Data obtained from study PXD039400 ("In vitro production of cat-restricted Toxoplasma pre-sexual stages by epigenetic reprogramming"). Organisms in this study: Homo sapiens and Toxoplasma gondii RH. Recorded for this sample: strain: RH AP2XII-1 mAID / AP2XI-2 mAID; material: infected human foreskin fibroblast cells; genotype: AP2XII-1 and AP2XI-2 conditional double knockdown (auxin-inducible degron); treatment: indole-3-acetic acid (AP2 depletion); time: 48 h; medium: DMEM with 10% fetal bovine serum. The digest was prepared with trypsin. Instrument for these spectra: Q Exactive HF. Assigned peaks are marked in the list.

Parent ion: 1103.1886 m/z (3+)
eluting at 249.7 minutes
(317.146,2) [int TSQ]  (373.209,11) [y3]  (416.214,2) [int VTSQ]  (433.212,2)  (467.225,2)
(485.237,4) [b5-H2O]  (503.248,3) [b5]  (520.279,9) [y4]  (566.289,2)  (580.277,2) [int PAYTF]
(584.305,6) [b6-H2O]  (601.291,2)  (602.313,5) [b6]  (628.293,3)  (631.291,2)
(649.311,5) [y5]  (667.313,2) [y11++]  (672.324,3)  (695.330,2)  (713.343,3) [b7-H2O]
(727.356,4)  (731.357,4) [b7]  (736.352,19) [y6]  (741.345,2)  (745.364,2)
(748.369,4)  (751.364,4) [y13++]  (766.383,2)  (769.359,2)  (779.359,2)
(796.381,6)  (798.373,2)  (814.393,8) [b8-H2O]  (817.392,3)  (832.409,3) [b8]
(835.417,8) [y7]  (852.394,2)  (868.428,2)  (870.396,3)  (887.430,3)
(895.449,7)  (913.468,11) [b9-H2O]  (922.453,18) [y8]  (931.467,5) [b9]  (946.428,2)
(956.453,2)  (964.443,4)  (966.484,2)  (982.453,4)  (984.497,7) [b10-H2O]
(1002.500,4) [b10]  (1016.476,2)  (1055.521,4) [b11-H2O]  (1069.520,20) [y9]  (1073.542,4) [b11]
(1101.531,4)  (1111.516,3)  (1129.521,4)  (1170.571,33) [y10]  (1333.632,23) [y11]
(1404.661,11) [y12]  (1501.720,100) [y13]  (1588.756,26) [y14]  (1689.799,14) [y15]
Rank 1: SVTSQVETVAAEASEETSPAYTFSVSEFPEK
Probability: 0.99
Mods: none
Monoisotopic mass: 3306.5303 Da
Mass error: +4.1 ppm
Matched intensity: 81%
Cleavages seen: 20 of 30
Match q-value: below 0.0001
Protein's organism: Toxoplasma gondii
Precursor neutral mass: 3306.544 Da
Residues whose order the peaks leave open: S1-Q5, E12-E16, P29-K31